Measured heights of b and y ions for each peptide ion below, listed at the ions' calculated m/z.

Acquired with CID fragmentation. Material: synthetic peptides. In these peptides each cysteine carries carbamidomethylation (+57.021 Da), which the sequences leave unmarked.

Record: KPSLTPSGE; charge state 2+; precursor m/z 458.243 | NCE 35
[148.060:9] "y1+"
[205.082:18] "y2+"
[226.155:9] "b2+"
[292.114:6] "y3+"
[313.187:2] "b3+"
[356.205:1] "b7++"
[384.716:7] "b8++"
[389.167:100] "y4+"
[426.271:69] "b4+"
[490.214:69] "y5+"
[527.319:96] "b5+"
[603.298:3] "y6+"
[624.372:4] "b6+"
[690.330:4] "y7+"
[711.404:37] "b7+"
[768.425:28] "b8+"
[787.383:1] "y8+"

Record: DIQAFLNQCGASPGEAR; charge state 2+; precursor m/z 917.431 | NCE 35
[357.177:3] "b3+"
[375.199:2] "y3+"
[428.214:5] "b4+"
[432.220:2] "y4+"
[529.273:100] "y5+"
[575.282:10] "b5+"
[616.305:69] "y6+"
[687.342:7] "y7+"
[688.366:20] "b6+"
[703.828:3] "y13++"
[739.346:4] "y14++"
[744.363:23] "y8+"
[802.409:8] "b7+"
[803.376:18] "y15++"
[859.918:1] "y16++"
[904.394:19] "y9+"
[930.468:9] "b8+"
[1032.453:19] "y10+"
[1090.499:16] "b9+"
[1146.496:39] "y11+"
[1147.520:7] "b10+"
[1218.557:48] "b11+"
[1259.580:19] "y12+"
[1305.589:76] "b12+"
[1406.648:11] "y13+"
[1459.663:2] "b14+"
[1477.685:6] "y14+"
[1588.706:9] "b15+"
[1659.743:5] "b16+"

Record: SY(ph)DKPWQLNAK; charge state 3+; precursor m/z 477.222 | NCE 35
[147.113:13] "y1+"
[166.600:2] "y3++"
[218.150:7] "y2+"
[287.171:5] "y5++"
[331.069:71] "b2+"
[332.193:11] "y3+"
[336.125:4] "b5++"
[380.211:14] "y6++"
[429.165:61] "b6++"
[445.277:78] "y4+"
[446.096:33] "b3+"
[493.194:19] "b7++"
[549.736:7] "b8++"
[550.298:100] "y9++"
[573.336:26] "y5+"
[574.191:11] "b4+"
[606.758:10] "b9++"
[642.276:21] "b10++"
[671.244:43] "b5+"
[759.415:10] "y6+"
[856.468:35] "y7+"
[857.323:18] "b6+"
[985.382:3] "b7+"
[1098.466:2] "b8+"

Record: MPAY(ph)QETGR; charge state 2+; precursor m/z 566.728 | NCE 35
[229.101:1] "b2+"
[232.140:2] "y2+"
[300.138:4] "b3+"
[333.188:6] "y3+"
[452.682:6] "y7++"
[462.231:4] "y4+"
[501.208:100] "y8++"
[543.167:7] "b4+"
[590.289:7] "y5+"
[671.226:1] "b5+"
[800.268:3] "b6+"
[833.319:9] "y6+"
[904.356:15] "y7+"
[1001.409:12] "y8+"

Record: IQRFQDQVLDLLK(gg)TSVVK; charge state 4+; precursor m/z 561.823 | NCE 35
[199.629:2] "b3++"
[242.150:5] "b2+"
[246.181:6] "y2+"
[259.161:2] "y6+++"
[337.193:4] "b5++"
[345.250:5] "y3+"
[388.237:30] "y6++"
[394.706:11] "b6++"
[398.251:4] "b3+"
[432.282:15] "y4+"
[443.610:2] "y11+++"
[444.779:25] "y7++"
[458.735:8] "b7++"
[486.296:4] "y12+++"
[501.321:56] "y8++"
[508.270:27] "b8++"
[524.638:6] "y13+++"
[533.329:100] "y5+"
[545.319:4] "b4+"
[564.812:1] "b9++"
[571.321:4] "b13+++"
[605.004:6] "b14+++"
[615.377:24] "y10++"
[616.347:6] "y15+++"
[622.325:81] "b10++"
[634.014:2] "b15+++"
[664.911:18] "y11++"
[667.037:4] "b16+++"
[668.381:55] "y16+++"
[673.378:15] "b5+"
[678.867:50] "b11++"
[700.060:3] "b17+++"
[711.067:71] "y17+++"
[728.940:11] "y12++"
[735.409:23] "b12++"
[775.467:40] "y6+"
[786.454:16] "y13++"
[788.405:4] "b6+"
[850.483:2] "y14++"
[856.478:3] "b13++"
[888.551:8] "y7+"
[907.002:1] "b14++"
[916.464:4] "b7+"
[924.017:1] "y15++"
[950.518:3] "b15++"
[1000.052:3] "b16++"
[1001.635:2] "y8+"
[1002.068:3] "y16++"
[1015.532:3] "b8+"
[1116.662:2] "y9+"
[1229.746:1] "y10+"
[1243.643:2] "b10+"

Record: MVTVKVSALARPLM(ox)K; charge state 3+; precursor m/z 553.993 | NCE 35
[231.116:6] "b2+"
[332.164:5] "b3+"
[407.232:2] "y3+"
[422.757:3] "y7++"
[431.232:2] "b4+"
[458.276:3] "y8++"
[465.278:19] "b9++"
[500.797:45] "b10++"
[501.792:30] "y9++"
[504.285:9] "y4+"
[578.847:3] "b11++"
[615.374:36] "y11++"
[627.374:2] "b12++"
[658.396:3] "b6+"
[660.386:6] "y5+"
[664.908:23] "y12++"
[683.916:28] "b13++"
[715.432:100] "y13++"
[731.423:9] "y6+"
[745.428:2] "b7+"
[757.433:14] "b14++"
[764.966:23] "y14++"
[1002.576:2] "y9+"

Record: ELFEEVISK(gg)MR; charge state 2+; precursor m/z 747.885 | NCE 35
[243.134:6] "b2+"
[306.159:17] "y2+"
[374.710:2] "y5++"
[390.202:4] "b3+"
[488.766:6] "y7++"
[519.245:7] "b4+"
[548.297:36] "y3+"
[553.287:3] "y8++"
[595.309:1] "b9++"
[626.821:28] "y9++"
[635.329:100] "y4+"
[648.288:13] "b5+"
[660.829:2] "b10++"
[683.363:11] "y10++"
[847.482:31] "y6+"
[860.440:24] "b7+"
[947.472:9] "b8+"
[976.524:23] "y7+"
[1105.567:14] "y8+"
[1189.610:8] "b9+"
[1252.635:6] "y9+"
[1320.650:6] "b10+"

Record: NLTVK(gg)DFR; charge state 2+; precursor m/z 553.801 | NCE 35
[175.119:2] "y1+"
[228.134:27] "b2+"
[322.187:85] "y2+"
[329.182:10] "b3+"
[340.180:1] "y4++"
[389.714:4] "y5++"
[393.211:1] "b6++"
[428.250:3] "b4+"
[437.214:18] "y3+"
[440.238:32] "y6++"
[496.780:28] "y7++"
[670.388:9] "b5+"
[679.352:47] "y4+"
[778.421:44] "y5+"
[785.415:50] "b6+"
[879.468:100] "y6+"
[932.484:4] "b7+"

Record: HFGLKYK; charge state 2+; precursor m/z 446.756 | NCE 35
[147.113:2] "y1+"
[285.135:25] "b2+"
[292.171:4] "b5++"
[310.176:6] "y2+"
[342.156:1] "b3+"
[373.703:3] "b6++"
[378.226:2] "y6++"
[438.271:100] "y3+"
[455.240:4] "b4+"
[583.335:8] "b5+"
[608.377:30] "y5+"
[746.398:4] "b6+"
[755.445:19] "y6+"

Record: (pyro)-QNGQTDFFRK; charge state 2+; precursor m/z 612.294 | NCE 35
[226.082:5] "b2+"
[283.104:18] "b3+"
[303.214:15] "y2+"
[356.692:1] "y5++"
[407.216:5] "y6++"
[411.162:13] "b4+"
[450.282:26] "y3+"
[471.246:3] "y7++"
[499.756:22] "y8++"
[512.210:17] "b5+"
[539.241:6] "b9++"
[556.778:3] "y9++"
[597.351:100] "y4+"
[627.237:10] "b6+"
[712.378:49] "y5+"
[774.305:5] "b7+"
[813.425:56] "y6+"
[941.484:1] "y7+"
[998.505:1] "y8+"
[1077.475:20] "b9+"

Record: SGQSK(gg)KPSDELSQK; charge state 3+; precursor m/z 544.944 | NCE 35
[238.147:1] "y4++"
[273.119:4] "b3+"
[360.151:4] "b4+"
[362.203:5] "y3+"
[365.696:3] "b6++"
[414.222:1] "b7++"
[452.225:42] "y8++"
[457.738:3] "b8++"
[475.287:7] "y4+"
[515.252:6] "b9++"
[516.272:42] "y9++"
[579.773:2] "b10++"
[602.289:10] "b5+"
[604.330:9] "y5+"
[636.315:3] "b11++"
[637.341:41] "y10++"
[679.831:6] "b12++"
[680.857:100] "y11++"
[719.357:8] "y6+"
[730.384:7] "b6+"
[743.860:4] "b13++"
[744.886:23] "y12++"
[773.397:6] "y13++"
[806.389:4] "y7+"
[903.442:18] "y8+"
[1031.537:1] "y9+"

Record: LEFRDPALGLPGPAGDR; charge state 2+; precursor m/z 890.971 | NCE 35
[347.167:1] "y3+"
[420.222:2] "y9++"
[515.257:2] "y5+"
[546.303:4] "b4+"
[572.279:1] "y6+"
[661.330:54] "b5+"
[669.331:15] "y7+"
[696.373:2] "y14++"
[769.907:100] "y15++"
[782.416:2] "y8+"
[829.420:1] "b7+"
[839.437:7] "y9+"
[942.504:3] "b8+"
[952.521:3] "y10+"
[999.526:2] "b9+"
[1112.610:11] "b10+"
[1120.611:75] "y12+"
[1235.638:4] "y13+"
[1266.684:2] "b12+"
[1606.822:12] "b16+"

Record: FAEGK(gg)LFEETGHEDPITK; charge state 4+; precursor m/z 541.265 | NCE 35
[219.113:22] "b2+"
[229.652:2] "y4++"
[248.160:2] "y2+"
[324.161:4] "b5++"
[333.170:1] "y9+++"
[348.155:6] "b3+"
[361.245:1] "y3+"
[376.184:1] "y10+++"
[380.703:16] "b6++"
[405.177:3] "b4+"
[419.198:2] "y11+++"
[420.217:4] "y7++"
[448.727:9] "y8++"
[454.237:10] "b7++"
[458.297:26] "y4+"
[468.221:51] "y12+++"
[487.565:4] "b12+++"
[499.251:12] "y9++"
[505.916:22] "y13+++"
[518.759:9] "b8++"
[530.579:3] "b13+++"
[563.772:34] "y10++"
[568.922:6] "b14+++"
[573.324:3] "y5+"
[583.280:3] "b9++"
[586.628:10] "y14+++"
[601.272:2] "b15+++"
[605.635:51] "y15+++"
[628.294:100] "y11++"
[633.804:4] "b10++"
[638.967:4] "b16+++"
[647.315:12] "b5+"
[648.650:88] "y16+++"
[662.314:2] "b11++"
[672.329:46] "y17+++"
[702.367:77] "y6+"
[730.844:2] "b12++"
[758.370:33] "y13++"
[760.399:14] "b6+"
[795.365:1] "b13++"
[839.426:1] "y7+"
[852.879:2] "b14++"
[896.447:1] "y8+"
[901.405:1] "b15++"
[907.467:5] "b7+"